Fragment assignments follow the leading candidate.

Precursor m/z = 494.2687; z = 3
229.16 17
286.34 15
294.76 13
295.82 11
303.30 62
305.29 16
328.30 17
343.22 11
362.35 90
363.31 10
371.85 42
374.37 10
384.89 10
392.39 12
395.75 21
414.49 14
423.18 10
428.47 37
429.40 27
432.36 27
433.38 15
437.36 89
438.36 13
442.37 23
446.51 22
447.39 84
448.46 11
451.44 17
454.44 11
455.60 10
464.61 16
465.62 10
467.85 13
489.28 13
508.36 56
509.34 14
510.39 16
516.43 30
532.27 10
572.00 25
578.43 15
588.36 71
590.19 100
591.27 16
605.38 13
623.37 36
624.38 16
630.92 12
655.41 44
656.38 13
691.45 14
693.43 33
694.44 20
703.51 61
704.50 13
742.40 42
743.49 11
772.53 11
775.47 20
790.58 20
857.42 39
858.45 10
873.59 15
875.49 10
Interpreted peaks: 303.30 is y2; 432.36 is y3; 489.28 is y4; 691.45 is y6; 362.35 is b1; 588.36 is b3; 703.51 is b4; 790.58 is b5; 395.75 is b5^2; 446.51 is b6^2; 590.19 is b9^2; 772.53 is b5-H2O; 873.59 is b6-H2O; 437.36 is b6-H2O^2; 516.43 is b8-H2O^2; 447.39 is a2 or y8^2; 363.31 is b1+i; 704.50 is b4+i
Call: [+304.2054]-GIIDSTTGEQR
Chance of being right: 99%
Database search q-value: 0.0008
Protein: Plasma membrane calcium-transporting ATPase 3 (Atp2b3, Q64568)
Precursor neutral mass: 1479.784 Da

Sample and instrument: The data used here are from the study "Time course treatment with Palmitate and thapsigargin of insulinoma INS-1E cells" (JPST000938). Sampled organism(s): Rattus rattus. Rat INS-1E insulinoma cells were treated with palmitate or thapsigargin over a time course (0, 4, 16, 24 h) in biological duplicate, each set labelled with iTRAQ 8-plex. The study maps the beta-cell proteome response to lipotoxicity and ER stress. Sample details: material: INS-1E insulinoma cells; strain: INS-1E. Protease for the digest: trypsin. Spectra were recorded on LTQ Orbitrap Velos using CID fragmentation. Fragment tolerance: 0.5 m/z.